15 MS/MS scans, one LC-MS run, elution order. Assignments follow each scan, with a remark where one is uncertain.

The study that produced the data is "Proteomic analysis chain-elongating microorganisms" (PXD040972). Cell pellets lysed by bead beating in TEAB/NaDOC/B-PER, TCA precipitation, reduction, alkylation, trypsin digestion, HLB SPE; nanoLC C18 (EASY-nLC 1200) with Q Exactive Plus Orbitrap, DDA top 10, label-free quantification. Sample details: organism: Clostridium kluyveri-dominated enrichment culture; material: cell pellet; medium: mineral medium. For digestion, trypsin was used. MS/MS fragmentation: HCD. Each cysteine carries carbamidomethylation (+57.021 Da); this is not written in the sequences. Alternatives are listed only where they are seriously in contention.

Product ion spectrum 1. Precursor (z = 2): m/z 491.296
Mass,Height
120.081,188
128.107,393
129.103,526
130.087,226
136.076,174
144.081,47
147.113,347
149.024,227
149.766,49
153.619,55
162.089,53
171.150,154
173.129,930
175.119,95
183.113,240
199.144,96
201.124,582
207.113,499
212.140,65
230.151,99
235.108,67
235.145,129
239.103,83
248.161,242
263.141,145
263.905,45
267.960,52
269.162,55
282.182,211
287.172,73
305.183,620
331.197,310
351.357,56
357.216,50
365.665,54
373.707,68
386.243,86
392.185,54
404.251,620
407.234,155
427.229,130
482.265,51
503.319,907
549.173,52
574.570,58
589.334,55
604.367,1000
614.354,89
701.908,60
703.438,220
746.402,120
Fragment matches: none made
Top hit: unidentified
Neutral mass: 980.577 Da

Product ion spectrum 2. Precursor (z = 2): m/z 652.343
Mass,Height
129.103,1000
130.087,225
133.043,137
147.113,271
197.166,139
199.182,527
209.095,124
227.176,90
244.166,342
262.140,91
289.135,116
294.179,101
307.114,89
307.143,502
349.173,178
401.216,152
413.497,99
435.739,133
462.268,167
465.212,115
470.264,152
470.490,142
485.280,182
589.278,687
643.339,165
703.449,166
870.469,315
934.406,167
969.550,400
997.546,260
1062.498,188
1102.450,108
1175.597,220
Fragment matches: 147.113: y1 +K, 307.143: y2 +C, 1062.498: y8, 1175.597: y9 +L, 997.546: b8, 129.103: y1-H2O, 130.087: y1-NH3, 289.135: y2-H2O, 969.550: a8, 643.339: p-H2O^2, 133.043: imm. C(cam)
Top hit: KLNDREQLCK 85%
PTMs: only the fixed ones; Neutral mass: 1302.671 Da

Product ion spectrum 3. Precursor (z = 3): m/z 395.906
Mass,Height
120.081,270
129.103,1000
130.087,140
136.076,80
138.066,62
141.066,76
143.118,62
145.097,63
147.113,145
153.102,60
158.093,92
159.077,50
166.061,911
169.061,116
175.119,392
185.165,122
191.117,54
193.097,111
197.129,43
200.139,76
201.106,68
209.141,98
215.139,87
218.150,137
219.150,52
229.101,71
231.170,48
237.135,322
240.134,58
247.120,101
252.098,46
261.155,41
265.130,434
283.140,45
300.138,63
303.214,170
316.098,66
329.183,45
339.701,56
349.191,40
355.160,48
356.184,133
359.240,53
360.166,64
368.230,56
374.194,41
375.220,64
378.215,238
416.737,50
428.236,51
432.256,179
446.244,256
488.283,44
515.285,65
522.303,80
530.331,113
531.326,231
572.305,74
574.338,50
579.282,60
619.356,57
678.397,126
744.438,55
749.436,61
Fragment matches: none made
Top hit: unidentified
Neutral mass: 1184.696 Da

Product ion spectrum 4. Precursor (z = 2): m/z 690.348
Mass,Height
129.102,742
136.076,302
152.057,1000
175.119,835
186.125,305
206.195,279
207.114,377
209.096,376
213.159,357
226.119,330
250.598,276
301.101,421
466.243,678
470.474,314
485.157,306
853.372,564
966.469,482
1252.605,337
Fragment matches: 175.119: y1 +R, 466.243: y4 +GYA, 966.469: y9, 186.125: b2 +KG, 136.076: imm. Y
Top hit: KGEVINASDGYAR 90%
PTMs: none; Neutral mass: 1378.681 Da

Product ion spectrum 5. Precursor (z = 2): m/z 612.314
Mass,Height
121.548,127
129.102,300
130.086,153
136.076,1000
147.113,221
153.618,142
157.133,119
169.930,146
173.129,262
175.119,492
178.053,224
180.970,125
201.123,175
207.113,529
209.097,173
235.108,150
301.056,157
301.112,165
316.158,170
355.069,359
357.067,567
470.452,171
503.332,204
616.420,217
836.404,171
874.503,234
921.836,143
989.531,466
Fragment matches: 175.119: y1 +R, 503.332: y4 +VTK, 616.420: y5 +L, 874.503: y7 +EE, 989.531: y8 +D, 235.108: b2 +AY, 207.113: a2, 173.129: int(VT-CO), 201.123: int(VT), 136.076: imm. Y
Top hit: AYDEELVTKR 80%
Neutral mass: 1222.613 Da

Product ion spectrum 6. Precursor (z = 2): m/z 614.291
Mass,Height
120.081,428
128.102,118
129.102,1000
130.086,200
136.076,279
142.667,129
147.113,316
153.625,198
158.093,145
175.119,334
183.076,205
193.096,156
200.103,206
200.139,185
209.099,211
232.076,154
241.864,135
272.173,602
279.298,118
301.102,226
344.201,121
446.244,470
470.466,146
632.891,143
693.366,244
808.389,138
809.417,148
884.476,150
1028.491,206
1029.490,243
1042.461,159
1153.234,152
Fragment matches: 175.119: y1 +R, 693.366: y7, 808.389: y8 +D, 1028.491: y10 +GY, 200.103: b2 +AQ, 158.093: y1-NH3, 183.076: b2-NH3, 136.076: imm. Y, 1029.490: y10 M+1
Top hit: AQGYDGAVYGAR 80%
Neutral mass: 1226.567 Da

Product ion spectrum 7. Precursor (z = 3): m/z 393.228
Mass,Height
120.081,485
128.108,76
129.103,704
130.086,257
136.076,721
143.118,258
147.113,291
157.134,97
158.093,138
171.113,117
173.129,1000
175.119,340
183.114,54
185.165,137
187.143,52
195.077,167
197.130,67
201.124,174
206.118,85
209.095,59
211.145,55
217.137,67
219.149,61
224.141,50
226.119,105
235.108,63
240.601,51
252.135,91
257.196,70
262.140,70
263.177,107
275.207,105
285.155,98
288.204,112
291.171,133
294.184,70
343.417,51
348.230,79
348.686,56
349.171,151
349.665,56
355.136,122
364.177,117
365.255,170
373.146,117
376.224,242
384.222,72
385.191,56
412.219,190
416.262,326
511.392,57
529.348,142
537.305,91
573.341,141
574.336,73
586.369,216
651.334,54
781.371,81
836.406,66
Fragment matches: 175.119: y1 +R, 288.204: y2 +L, 416.262: y3 +Q, 529.348: y4 +L, 586.369: y5 +G, 158.093: y1-NH3, 211.145: b2-NH3, 412.219: b4-NH3, 136.076: imm. Y
Top hit: KVSNYGLQLR 95%
PTMs: none; Neutral mass: 1176.662 Da

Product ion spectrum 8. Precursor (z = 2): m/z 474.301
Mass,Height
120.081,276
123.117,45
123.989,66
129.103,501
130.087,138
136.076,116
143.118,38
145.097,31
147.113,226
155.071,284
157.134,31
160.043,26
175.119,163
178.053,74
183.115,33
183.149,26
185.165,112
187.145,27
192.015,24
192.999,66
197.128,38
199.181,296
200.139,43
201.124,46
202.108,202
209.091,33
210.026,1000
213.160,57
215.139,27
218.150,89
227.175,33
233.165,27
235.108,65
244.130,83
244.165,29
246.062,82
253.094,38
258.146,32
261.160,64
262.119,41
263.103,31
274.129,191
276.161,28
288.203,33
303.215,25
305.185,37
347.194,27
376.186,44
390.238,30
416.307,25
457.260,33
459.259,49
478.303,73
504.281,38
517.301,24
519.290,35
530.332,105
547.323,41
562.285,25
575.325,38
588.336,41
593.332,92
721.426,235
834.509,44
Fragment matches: 147.113: y1 +K, 218.150: y2 +A, 478.303: y4 +FI, 593.332: y5 +D, 721.426: y6 +K, 834.509: y7 +I, 227.175: b2 +LI, 129.103: y1-H2O, 130.087: y1-NH3, 200.139: y2-H2O, 201.124: y2-NH3, 575.325: y5-H2O, 199.181: a2, 376.186: int(DFI), 504.281: int(IKDF), 120.081: imm. F
Top hit: LIKDFIAK 95%
PTMs: none; Neutral mass: 946.587 Da

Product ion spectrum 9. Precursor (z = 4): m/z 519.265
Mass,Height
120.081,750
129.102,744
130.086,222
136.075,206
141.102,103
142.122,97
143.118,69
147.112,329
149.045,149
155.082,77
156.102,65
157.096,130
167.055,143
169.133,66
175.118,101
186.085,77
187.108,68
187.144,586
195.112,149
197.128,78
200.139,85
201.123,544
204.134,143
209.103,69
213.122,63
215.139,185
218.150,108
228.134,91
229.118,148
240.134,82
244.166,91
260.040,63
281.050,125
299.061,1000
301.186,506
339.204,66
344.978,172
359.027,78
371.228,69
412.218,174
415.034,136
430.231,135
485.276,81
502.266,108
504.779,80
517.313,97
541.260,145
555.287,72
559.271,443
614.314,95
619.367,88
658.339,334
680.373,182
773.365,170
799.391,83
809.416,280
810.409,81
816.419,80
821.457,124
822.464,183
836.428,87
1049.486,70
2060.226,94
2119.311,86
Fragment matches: 147.112: y1 +K, 244.166: y2 +P, 301.186: y3 +G, 430.231: y4 +E, 559.271: y5 +E, 658.339: y6 +V, 773.365: y7 +D, 485.276: b4, 614.314: b5 +E, 799.391: b7 +GQ, 129.102: y1-H2O, 130.086: y1-NH3, 412.218: y4-H2O, 541.260: y5-H2O, 339.204: b3-NH3, 504.779: b9-H2O^2, 120.081: imm. F
Top hit: KNLEEGQKVQFDVEEGPK 99%
PTMs: none; Neutral mass: 2073.031 Da

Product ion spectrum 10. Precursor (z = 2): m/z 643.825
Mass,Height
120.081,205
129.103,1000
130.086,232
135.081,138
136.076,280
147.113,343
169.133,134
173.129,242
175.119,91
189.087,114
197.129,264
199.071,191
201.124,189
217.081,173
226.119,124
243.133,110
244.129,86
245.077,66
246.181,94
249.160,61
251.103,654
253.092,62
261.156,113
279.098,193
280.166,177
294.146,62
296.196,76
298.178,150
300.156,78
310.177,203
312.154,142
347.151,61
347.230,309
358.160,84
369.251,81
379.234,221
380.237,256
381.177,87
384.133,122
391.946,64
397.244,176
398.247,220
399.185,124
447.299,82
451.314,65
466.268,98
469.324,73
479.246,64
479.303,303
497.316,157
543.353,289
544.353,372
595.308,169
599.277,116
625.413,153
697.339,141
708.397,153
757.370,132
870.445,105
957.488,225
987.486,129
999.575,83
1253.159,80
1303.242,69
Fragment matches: 147.113: y1 +K, 261.156: y2 +N, 757.370: y6, 870.445: y7 +I, 957.488: y8 +S, 479.246: y8^2, 217.081: b2 +ES, 129.103: y1-H2O, 130.086: y1-NH3, 244.129: y2-NH3, 199.071: b2-H2O, 312.154: b3-H2O, 399.185: b4-H2O, 189.087: a2
Top hit: ESISIDHMINK 99%
PTMs: none; Neutral mass: 1285.635 Da

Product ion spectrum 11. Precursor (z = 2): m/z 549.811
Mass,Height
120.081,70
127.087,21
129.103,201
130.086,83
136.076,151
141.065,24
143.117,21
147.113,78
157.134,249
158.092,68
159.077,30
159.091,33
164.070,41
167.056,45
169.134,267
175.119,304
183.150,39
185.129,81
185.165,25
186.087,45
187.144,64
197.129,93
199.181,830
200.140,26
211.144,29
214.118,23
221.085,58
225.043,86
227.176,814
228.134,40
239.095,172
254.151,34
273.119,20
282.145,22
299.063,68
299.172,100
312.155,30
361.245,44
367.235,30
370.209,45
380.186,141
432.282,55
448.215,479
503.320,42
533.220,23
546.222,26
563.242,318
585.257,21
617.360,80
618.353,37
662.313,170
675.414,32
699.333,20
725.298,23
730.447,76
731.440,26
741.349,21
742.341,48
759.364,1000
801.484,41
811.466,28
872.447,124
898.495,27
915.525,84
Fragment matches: 175.119: y1 +R, 448.215: y4 +GTD, 563.242: y5 +D, 662.313: y6 +V, 759.364: y7 +P, 380.186: y7^2, 872.447: y8 +I, 227.176: b2 +IL, 158.092: y1-NH3, 273.119: y2-NH3, 741.349: y7-H2O, 742.341: y7-NH3, 199.181: a2, 141.065: int(GT-H2O), 159.077: int(GT), 169.134: int(PV-CO), 183.150: int(IP-CO), 197.129: int(PV), 211.144: int(IP), 312.155: int(PVD)
Top hit: ILIPVDGTDR 98%
PTMs: none; Neutral mass: 1097.607 Da

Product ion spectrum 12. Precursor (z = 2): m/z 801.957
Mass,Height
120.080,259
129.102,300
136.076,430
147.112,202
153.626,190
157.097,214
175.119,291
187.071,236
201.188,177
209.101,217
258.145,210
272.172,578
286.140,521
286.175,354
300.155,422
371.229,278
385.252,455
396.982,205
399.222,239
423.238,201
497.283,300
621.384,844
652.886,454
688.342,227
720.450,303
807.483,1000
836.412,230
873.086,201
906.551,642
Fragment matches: none made
Top hit: none found
Neutral mass: 1601.899 Da

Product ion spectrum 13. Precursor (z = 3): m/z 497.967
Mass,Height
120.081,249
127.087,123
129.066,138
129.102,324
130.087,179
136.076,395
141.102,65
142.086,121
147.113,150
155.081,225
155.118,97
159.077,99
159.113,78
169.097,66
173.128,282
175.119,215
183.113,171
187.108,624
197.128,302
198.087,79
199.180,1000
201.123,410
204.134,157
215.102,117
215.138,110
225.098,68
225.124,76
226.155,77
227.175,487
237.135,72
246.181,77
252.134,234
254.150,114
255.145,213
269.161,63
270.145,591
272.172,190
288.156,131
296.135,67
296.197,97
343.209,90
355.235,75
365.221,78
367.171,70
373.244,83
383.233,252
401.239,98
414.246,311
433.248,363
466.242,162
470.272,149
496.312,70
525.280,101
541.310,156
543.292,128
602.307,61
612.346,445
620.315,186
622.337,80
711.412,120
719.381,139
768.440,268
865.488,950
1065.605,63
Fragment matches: 147.113: y1 +K, 246.181: y2 +V, 470.272: y4 +SH, 541.310: y5 +A, 612.346: y6 +A, 711.412: y7 +V, 768.440: y8 +G, 865.488: y9 +P, 433.248: y9^2, 1065.605: y11 +SL, 227.175: b2 +IL, 129.102: y1-H2O, 130.087: y1-NH3, 496.312: b5-H2O, 199.180: a2, 254.150: int(PGV), 270.145: int(LSS-H2O), 288.156: int(LSS), 296.135: int(ASH), 367.171: int(AASH), 401.239: int(LLSS)
Top hit: ILLSSLPGVAASHVK 99%
PTMs: none; Neutral mass: 1490.879 Da

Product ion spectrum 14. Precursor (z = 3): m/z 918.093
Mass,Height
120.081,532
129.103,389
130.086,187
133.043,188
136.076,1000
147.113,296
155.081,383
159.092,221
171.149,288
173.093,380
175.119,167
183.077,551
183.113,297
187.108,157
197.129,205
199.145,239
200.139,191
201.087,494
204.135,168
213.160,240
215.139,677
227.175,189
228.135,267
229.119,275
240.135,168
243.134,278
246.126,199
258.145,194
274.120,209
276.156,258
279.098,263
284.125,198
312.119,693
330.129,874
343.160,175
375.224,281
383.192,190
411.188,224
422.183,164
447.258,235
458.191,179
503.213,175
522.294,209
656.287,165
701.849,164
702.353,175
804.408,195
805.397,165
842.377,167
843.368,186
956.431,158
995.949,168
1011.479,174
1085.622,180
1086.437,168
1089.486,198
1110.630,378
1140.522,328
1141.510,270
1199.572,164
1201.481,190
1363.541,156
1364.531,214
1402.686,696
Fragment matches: 147.113: y1 +K, 204.135: y2 +G, 447.258: y4 +KD, 1402.686: y12, 701.849: y12^2, 243.134: b2 +EL, 129.103: y1-H2O, 130.086: y1-NH3, 187.108: y2-NH3, 503.213: b4-H2O, 215.139: a2, 330.129: int(DDV), 343.160: int(DVQ), 458.191: int(DDVQ), 133.043: imm. C(cam), 136.076: imm. Y, 702.353: y12^2 M+1
Top hit: ELYDCIDDVQVPMEEQVEIKDGK 60%
Neutral mass: 2751.257 Da

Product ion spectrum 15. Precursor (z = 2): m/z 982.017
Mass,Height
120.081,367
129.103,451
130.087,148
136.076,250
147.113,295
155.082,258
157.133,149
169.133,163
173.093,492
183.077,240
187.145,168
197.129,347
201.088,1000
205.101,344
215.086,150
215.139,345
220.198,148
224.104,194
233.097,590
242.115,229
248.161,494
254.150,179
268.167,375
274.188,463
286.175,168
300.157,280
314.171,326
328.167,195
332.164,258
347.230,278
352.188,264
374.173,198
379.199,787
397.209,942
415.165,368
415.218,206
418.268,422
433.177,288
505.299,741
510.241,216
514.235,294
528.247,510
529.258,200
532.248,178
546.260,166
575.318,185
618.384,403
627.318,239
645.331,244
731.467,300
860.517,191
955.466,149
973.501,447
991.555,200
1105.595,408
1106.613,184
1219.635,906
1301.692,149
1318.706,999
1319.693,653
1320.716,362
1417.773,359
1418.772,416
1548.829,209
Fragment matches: 147.113: y1 +K, 248.161: y2 +T, 347.230: y3 +V, 418.268: y4 +A, 505.299: y5 +S, 618.384: y6 +L, 731.467: y7 +L, 860.517: y8 +E, 991.555: y9 +M, 1105.595: y10 +N, 1219.635: y11 +N, 1318.706: y12 +V, 1417.773: y13 +V, 1548.829: y14 +M, 201.088: b2 +EA, 314.171: b3 +I, 415.218: b4 +T, 546.260: b5 +M, 645.331: b6 +V, 129.103: y1-H2O, 130.087: y1-NH3, 1301.692: y12-NH3, 183.077: b2-H2O, 397.209: b4-H2O, 528.247: b5-H2O, 627.318: b6-H2O, 955.466: b9-NH3, 173.093: a2, 286.175: a3, 973.501: p-NH3^2, 187.145: int(IT-CO), 197.129: int(IT-H2O), 205.101: int(TM-CO), 215.086: int(TM-H2O), 215.139: int(IT), 233.097: int(TM), 332.164: int(TMV), 374.173: int(MEL), 1418.772: y13 M+1
Top hit: EAITMVVNNMELLSAVTK 99%
PTMs: none; Neutral mass: 1962.019 Da